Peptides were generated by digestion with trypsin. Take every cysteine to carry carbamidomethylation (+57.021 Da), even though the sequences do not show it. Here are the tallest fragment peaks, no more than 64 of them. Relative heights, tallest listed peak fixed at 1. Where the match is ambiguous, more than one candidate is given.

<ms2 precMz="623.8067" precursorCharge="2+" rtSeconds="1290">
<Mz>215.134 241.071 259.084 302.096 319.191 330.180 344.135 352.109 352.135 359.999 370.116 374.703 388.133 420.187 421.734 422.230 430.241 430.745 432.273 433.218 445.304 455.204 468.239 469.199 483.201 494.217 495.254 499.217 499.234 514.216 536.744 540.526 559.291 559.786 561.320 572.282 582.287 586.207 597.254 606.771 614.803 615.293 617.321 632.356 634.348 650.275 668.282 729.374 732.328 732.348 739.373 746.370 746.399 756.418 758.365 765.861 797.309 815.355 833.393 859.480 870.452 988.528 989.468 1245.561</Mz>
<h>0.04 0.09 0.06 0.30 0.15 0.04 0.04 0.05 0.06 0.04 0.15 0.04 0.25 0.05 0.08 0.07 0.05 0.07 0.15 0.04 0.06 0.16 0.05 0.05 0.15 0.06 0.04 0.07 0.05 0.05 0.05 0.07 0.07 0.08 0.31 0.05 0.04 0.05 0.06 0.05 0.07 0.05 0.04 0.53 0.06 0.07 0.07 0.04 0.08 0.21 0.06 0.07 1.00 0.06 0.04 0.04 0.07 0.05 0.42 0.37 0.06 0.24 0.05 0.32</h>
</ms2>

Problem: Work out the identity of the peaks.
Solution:
319.19 → y3
370.12 → b3-H2O
388.13 → b3
421.73 → y8-NH3++
430.24 → y8++
432.27 → y4
483.20 → b4-H2O
559.29 → y10++
561.32 → y5
597.25 → b5-H2O
614.80 → p-H2O++
615.29 → p-NH3++
632.36 → y6
668.28 → b6-H2O
729.37 → y7-NH3
746.40 → y7
859.48 → y8
988.53 → y9

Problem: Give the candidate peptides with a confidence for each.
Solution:
#1 EEEINAELTAK 99%

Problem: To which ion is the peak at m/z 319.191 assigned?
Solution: m/z 319.191 = y3; the last 3 residues (TAK), charge 1+.